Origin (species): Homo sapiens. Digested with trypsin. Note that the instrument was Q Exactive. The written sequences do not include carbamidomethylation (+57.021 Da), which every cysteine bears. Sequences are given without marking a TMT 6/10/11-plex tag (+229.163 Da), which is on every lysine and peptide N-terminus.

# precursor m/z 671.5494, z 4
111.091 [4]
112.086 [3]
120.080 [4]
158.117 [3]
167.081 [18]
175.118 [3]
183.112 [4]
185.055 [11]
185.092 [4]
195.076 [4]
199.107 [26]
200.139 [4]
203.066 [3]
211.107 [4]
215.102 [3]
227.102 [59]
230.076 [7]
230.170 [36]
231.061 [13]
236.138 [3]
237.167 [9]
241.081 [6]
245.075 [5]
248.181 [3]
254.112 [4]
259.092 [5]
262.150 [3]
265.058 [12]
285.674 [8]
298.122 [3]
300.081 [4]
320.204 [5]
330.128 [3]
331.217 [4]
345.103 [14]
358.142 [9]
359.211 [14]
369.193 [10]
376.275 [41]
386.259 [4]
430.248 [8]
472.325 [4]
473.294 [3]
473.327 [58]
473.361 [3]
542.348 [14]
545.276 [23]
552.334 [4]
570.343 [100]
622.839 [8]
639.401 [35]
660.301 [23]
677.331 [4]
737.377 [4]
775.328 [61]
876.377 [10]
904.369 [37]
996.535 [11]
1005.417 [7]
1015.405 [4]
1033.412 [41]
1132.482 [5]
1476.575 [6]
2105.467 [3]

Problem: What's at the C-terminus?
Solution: That is lysine (K).

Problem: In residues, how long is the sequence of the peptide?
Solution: It contains 19 residues.

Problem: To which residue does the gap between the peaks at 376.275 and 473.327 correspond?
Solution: Difference 97.052, in line with proline (P) (residue mass 97.053).

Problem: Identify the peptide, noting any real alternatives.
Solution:
1) EADDDEEVDDNIPEMPS[Phospho]PK [99%]

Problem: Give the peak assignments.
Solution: 376.28: y1; 473.33: y2; 237.17: y2^2+; 737.38: y4; 369.19: y4^2+; 359.21: b1; 430.25: b2; 545.28: b3; 660.30: b4; 775.33: b5; 904.37: b6; 1033.41: b7; 1132.48: b8; 1476.58: b11; 542.35: y3-H3PO4; 639.40: y4-H3PO4; 320.20: y4-H3PO4^2+; 996.54: y7-H3PO4; 1015.41: b7-H2O; 331.22: a1; 876.38: a6; 1005.42: a7; 199.11: PE-CO internal; 203.07: DD-CO internal; 215.10: VD internal; 227.10: PE internal; 230.08: DN internal; 231.06: DD internal; 241.08: EE-H2O internal; 245.08: DE internal; 259.09: EE internal; 265.06: PS[Phospho] internal; 330.13: VDD internal; 345.10: DDN internal; 358.14: PEM internal; 230.17: intact tag

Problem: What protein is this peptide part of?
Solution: DNA (cytosine-5)-methyltransferase 1 (DNMT1, P26358), residues 698 to 716.

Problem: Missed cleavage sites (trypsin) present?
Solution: Missed sites: 0.